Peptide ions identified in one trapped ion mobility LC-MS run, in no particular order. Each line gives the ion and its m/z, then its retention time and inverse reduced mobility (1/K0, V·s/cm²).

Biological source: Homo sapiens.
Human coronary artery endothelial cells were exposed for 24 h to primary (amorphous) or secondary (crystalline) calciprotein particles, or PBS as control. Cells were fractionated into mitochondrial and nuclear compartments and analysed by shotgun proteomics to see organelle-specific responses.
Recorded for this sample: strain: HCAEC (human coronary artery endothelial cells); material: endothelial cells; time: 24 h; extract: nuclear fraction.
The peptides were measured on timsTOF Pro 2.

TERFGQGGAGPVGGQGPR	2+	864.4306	11.1	1.047
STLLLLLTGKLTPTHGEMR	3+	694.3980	41.9	0.946
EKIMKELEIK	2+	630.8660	15.0	0.975
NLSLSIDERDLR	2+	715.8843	26.7	1.019
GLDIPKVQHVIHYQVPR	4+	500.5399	26.5	0.856
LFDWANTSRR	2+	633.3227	21.0	0.962
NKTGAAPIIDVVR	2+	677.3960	20.8	0.974
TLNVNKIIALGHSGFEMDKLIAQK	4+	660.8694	41.6	0.913
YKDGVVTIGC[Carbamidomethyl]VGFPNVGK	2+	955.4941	33.8	1.147
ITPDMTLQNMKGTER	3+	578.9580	20.4	0.829
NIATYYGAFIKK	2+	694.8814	27.4	1.037
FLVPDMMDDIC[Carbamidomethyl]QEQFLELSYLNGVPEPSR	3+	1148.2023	52.9	1.215
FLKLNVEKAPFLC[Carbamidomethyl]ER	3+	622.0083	32.7	0.898
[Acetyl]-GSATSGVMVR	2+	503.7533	15.9	0.827
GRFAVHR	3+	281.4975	6.9	0.645
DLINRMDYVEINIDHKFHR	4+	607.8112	31.8	0.859
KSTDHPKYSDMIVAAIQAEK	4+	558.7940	28.0	0.875
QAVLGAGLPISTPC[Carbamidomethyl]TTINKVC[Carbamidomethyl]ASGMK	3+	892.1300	37.3	1.014
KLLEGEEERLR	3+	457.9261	11.5	0.799
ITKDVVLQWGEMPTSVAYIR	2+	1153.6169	43.0	1.269
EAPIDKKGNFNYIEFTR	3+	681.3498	25.7	0.909
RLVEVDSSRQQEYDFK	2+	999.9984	16.4	1.117
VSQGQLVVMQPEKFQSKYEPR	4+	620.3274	24.8	0.915
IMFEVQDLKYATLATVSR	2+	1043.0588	43.2	1.302
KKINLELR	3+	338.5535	9.8	0.717
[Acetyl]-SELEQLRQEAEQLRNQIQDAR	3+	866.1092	45.9	1.031
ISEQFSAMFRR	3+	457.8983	24.7	0.756
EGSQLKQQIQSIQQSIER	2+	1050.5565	30.2	1.171
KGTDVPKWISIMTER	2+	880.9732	32.7	1.097
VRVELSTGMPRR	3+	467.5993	13.6	0.799
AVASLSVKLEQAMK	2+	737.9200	26.1	1.112
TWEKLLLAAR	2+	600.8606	30.1	0.937
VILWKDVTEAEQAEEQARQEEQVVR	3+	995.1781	35.1	1.140
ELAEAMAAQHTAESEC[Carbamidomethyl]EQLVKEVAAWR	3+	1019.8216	44.3	1.142
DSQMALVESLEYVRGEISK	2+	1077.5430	46.1	1.302